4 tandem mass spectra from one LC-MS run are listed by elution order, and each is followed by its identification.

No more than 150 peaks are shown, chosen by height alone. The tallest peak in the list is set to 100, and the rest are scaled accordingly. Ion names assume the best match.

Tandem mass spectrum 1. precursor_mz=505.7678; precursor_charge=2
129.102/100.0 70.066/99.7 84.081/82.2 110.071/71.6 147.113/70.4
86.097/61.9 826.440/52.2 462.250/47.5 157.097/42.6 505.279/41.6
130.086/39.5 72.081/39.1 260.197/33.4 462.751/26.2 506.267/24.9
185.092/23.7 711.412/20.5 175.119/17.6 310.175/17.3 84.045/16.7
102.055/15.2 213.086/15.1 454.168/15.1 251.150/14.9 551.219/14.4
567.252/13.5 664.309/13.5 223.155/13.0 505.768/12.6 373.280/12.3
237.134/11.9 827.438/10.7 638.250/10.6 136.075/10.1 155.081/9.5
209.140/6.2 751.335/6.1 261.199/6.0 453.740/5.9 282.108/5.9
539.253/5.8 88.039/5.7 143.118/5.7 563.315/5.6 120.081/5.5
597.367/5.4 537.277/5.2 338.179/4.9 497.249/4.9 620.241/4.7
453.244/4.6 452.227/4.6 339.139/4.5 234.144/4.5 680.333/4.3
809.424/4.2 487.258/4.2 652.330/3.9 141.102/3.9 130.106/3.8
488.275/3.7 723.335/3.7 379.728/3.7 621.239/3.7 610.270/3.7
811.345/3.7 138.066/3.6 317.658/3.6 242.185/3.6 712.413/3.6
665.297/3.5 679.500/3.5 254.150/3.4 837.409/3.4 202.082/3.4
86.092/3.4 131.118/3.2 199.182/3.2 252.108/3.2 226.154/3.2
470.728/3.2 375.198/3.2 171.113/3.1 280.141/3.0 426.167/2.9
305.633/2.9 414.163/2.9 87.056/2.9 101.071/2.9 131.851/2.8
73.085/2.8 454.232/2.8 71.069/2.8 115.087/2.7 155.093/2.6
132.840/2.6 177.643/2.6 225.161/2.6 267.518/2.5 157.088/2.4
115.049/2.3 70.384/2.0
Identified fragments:
y1 +K	147.113
y2 +L	260.197
y3 +L	373.280
y5 +SH	597.367
y6 +N	711.412
y7 +D	826.440
y8^2+ +P	462.250
b2 +SP	185.092
b4 +DN	414.163
b6 +SH	638.250
b7 +L	751.335
y1-18	129.102
y1-17	130.086
y2-18	242.185
y8-18^2+	453.244
y8-17^2+	453.740
b3-18	282.108
b6-18	620.241
a2	157.097
a7	723.335
prec-17^2+	497.249
prec^2+	505.768
int. NS	202.082
int. PD	213.086
int. HL-28	223.155
int. HL	251.150
int. SHL	338.179
int. NSH	339.139
int. NSHL	452.227
int. DNSH	454.168
int. PDNSH	551.219
imm. P	70.066
imm. K-17	84.081
imm. L/I	86.097
imm. N	87.056
imm. D	88.039
imm. H	110.071
imm. P 13C	71.069
y1-18 13C	130.106
y2 13C	261.199
y8^2+ 13C	462.751
b6-18 13C	621.239
y6 13C	712.413
y7 13C	827.438
First choice: SPDNSHLLK (high)

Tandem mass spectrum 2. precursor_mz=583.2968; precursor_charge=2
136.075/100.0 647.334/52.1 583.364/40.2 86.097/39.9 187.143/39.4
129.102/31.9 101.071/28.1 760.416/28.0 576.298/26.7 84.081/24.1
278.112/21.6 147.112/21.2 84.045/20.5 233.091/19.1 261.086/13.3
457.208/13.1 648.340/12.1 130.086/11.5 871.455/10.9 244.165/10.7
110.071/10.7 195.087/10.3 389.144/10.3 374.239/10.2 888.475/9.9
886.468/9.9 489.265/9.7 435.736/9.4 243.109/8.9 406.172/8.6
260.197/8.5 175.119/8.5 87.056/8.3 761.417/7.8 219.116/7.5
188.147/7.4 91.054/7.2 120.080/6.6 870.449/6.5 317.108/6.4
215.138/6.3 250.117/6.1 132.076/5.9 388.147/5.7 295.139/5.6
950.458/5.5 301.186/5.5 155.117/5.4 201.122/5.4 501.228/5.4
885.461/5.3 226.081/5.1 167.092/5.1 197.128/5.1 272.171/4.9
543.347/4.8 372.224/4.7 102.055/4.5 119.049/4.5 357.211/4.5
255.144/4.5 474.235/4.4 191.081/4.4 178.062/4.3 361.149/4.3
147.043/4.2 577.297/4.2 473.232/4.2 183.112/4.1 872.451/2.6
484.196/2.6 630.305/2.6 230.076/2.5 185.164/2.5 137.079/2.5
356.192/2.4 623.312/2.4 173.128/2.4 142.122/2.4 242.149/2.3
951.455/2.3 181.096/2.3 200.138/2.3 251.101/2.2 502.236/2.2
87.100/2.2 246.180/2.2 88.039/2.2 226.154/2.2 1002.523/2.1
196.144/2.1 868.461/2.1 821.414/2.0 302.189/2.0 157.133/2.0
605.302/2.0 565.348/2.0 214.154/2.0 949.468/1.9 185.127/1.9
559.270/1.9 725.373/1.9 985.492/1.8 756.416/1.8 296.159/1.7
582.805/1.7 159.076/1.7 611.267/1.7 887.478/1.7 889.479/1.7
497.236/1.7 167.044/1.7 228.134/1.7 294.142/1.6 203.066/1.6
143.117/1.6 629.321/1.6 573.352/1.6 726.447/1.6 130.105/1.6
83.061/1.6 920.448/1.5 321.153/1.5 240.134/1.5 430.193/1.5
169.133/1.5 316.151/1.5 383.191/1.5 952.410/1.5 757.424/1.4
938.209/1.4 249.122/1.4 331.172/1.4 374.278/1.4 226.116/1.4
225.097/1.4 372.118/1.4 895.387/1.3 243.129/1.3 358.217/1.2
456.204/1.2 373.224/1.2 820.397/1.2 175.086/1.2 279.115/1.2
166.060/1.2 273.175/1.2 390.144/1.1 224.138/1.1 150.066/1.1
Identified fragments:
y1 +K	147.112
y2 +L	260.197
y3 +N	374.239
y4 +D	489.265
y5 +S	576.298
y6 +A	647.334
y7 +L	760.416
y8 +Q	888.475
y9 +N	1002.523
b2 +YN	278.112
b3 +Q	406.172
y1-18	129.102
y1-17	130.086
y3-17	357.211
y5-17	559.270
y6-18	629.321
y6-17	630.305
y8-17	871.455
y8-18^2+	435.736
y9-17	985.492
b2-17	261.086
b3-17	389.144
a2	250.117
int. LA-28	157.133
int. AS	159.076
int. LA	185.127
int. NL-28	200.138
int. SD	203.066
int. QL-28	214.154
int. NL	228.134
int. DN	230.076
int. QL	242.149
int. NQ	243.109
int. SDN	317.108
int. NQL	356.192
int. ASDN	388.147
int. SDNL	430.193
imm. Q-17	84.045
imm. K-17	84.081
imm. L/I	86.097
imm. N	87.056
imm. D	88.039
imm. Q	101.071
imm. Y	136.075
imm. L/I 13C	87.100
y1-18 13C	130.105
imm. Y 13C	137.079
b2 13C	279.115
y3-17 13C	358.217
b3-17 13C	390.144
y5 13C	577.297
y6 13C	648.340
y7 13C	761.417
y8 13C	889.479
First choice: YNQLASDNLK (high)

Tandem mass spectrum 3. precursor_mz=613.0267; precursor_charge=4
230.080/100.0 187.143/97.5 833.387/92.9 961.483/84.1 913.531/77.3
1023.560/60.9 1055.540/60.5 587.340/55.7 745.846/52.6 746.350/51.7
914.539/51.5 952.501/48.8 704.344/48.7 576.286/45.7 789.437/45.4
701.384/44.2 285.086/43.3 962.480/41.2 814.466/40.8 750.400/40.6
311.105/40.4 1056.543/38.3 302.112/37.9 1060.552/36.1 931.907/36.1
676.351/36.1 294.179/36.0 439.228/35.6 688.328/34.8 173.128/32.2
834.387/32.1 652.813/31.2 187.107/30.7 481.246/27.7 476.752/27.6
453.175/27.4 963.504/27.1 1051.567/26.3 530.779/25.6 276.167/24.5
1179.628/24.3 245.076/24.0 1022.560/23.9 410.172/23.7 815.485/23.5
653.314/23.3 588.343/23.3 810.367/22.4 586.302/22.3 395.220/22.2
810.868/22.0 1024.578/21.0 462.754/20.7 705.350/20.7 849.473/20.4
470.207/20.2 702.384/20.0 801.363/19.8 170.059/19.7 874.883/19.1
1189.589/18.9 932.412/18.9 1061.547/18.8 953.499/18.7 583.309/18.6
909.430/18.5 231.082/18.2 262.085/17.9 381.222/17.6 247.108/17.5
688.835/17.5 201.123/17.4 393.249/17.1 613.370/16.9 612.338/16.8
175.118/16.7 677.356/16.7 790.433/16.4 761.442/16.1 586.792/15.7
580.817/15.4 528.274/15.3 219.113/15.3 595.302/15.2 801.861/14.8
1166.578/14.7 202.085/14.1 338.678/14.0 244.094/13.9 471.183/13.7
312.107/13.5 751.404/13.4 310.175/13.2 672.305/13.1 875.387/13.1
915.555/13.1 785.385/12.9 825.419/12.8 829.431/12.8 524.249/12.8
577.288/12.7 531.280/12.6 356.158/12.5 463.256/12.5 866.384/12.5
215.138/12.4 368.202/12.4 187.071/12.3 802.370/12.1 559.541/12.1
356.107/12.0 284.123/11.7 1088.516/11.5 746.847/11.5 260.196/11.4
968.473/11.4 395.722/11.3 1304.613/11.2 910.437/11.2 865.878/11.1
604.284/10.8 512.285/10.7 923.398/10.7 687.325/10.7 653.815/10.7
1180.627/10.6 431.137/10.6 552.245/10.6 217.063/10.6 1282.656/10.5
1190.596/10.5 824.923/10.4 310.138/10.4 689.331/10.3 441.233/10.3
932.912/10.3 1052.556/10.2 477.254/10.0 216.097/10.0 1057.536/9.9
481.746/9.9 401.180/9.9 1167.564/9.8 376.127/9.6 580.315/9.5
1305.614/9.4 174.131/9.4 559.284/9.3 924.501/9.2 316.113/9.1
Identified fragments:
y1 +R	175.118
y2 +T	276.167
y3 +Y	439.228
y4 +H	576.286
y5 +Q	704.344
y6 +E	833.387
y7 +K	961.483
y7^2+	481.246
y8 +V	1060.552
y8^2+	530.779
y9 +E	1189.589
y9^2+	595.302
y10 +D	1304.613
y10^2+	652.813
y11^2+ +A	688.328
y12^2+ +D	745.846
y13^2+ +E	810.367
y14^2+ +E	874.883
y15^2+ +N	931.907
b2 +WD	302.112
b3 +V	401.180
y5-17	687.325
y9-17^2+	586.792
y13-18^2+	801.363
y14-18^2+	865.878
y15-17^2+	923.398
b4-18	470.207
int. EDA	316.113
int. EDAD	431.137
y7^2+ 13C	481.746
y8^2+ 13C	531.280
y4 13C	577.288
y10^2+ 13C	653.314
y10^2+ 13C2	653.815
y11^2+ 13C	688.835
y11^2+ 13C2	689.331
y5 13C	705.350
y12^2+ 13C	746.350
y12^2+ 13C2	746.847
y13-18^2+ 13C	801.861
y13-18^2+ 13C2	802.370
y13^2+ 13C	810.868
y6 13C	834.387
y14-18^2+ 13C	866.384
y14^2+ 13C	875.387
y15^2+ 13C	932.412
y15^2+ 13C2	932.912
y7 13C	962.480
y8 13C	1061.547
y9 13C	1190.596
y10 13C	1305.614
First choice: WDVSVNEEDADEVKEQHYTR (high)

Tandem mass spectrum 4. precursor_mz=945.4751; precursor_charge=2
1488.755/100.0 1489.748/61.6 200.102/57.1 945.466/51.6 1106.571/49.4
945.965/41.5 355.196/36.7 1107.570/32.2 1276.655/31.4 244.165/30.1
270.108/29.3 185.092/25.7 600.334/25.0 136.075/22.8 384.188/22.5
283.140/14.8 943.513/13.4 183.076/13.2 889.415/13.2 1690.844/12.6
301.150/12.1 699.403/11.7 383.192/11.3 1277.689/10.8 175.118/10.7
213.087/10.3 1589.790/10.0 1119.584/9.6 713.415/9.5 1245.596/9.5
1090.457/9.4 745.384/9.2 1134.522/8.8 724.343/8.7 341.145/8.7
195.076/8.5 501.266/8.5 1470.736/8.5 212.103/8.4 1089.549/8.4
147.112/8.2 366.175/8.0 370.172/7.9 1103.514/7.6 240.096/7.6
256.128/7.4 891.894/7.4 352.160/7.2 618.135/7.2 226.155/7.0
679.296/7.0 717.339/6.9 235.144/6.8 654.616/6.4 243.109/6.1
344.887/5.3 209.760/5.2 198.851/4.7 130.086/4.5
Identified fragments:
y1 +K	147.112
y2 +P	244.165
y4 +EQ	501.266
y5 +V	600.334
y6 +I	713.415
y8 +TE	943.513
y9 +Y	1106.571
y13	1488.755
y14 +T	1589.790
y15 +T	1690.844
b2 +AQ	200.102
b3 +T	301.150
y1-17	130.086
y2-18	226.155
y3-17	355.196
y9-17	1089.549
y13-18	1470.736
b2-17	183.076
b3-18	283.140
b4-18	384.188
int. PD-28	185.092
int. PD	213.087
int. PDG	270.108
int. PDGI	383.192
imm. Y	136.075
y9 13C	1107.570
y13 13C	1489.748
First choice: AQTTPDGIYTEIVEQPK (high)

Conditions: Organism: Mytilus edulis. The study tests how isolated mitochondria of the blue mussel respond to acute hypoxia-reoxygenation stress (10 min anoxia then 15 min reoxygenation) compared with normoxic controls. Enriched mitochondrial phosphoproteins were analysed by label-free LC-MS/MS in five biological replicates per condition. Conditions of this sample: material: digestive gland mitochondria; extract: phosphoprotein enrichment; treatment: normoxic control. The protease here was trypsin. Measured on Q Exactive.